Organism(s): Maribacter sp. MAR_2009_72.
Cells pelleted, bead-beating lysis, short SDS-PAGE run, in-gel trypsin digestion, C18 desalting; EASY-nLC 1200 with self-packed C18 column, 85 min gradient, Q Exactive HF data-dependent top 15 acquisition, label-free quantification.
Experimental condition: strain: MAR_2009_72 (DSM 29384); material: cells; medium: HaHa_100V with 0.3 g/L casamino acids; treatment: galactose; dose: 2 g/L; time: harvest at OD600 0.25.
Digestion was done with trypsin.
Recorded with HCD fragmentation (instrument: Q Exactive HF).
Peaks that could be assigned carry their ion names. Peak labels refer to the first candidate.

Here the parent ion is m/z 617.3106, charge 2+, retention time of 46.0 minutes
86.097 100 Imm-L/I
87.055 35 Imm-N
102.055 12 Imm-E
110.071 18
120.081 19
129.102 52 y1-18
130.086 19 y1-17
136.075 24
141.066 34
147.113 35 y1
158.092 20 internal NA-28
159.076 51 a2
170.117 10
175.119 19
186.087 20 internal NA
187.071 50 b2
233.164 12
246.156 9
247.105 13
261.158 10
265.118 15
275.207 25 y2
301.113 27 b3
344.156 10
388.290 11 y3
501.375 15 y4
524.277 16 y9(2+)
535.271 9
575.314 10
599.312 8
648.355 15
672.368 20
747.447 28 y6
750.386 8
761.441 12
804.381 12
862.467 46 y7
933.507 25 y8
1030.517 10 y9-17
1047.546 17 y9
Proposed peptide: GENADMDLLKK (confident)
Modifications: none
Mass error: -0.4 ppm
Cleavages seen: 8 of 10
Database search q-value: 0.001
Measured neutral mass: 1232.607 Da
Stretches of unproven order: G1-E2, M6-D7